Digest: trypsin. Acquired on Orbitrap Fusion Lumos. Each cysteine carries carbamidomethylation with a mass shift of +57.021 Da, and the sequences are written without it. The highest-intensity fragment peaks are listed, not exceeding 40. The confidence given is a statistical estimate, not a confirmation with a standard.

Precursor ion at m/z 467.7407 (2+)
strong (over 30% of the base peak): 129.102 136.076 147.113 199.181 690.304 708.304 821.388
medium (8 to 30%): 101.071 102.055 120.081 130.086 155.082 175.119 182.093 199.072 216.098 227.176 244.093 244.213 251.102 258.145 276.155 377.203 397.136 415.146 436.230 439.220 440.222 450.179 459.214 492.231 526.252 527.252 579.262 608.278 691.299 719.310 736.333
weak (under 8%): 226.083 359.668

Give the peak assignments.
m/z 147.113: y1 +K
m/z 276.155: y2 +E
m/z 377.203: y3 +T
m/z 492.231: y4 +D
m/z 579.262: y5 +S
m/z 708.304: y6 +E
m/z 821.388: y7 +L
m/z 227.176: b2 +LL
m/z 129.102: y1-H2O
m/z 130.086: y1-NH3
m/z 258.145: y2-H2O
m/z 199.181: a2
m/z 102.055: imm(E)

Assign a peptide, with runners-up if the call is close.
  LLESDTEK | 99%

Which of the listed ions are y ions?
y1, y2, y3, y4, y5, y6 and y7.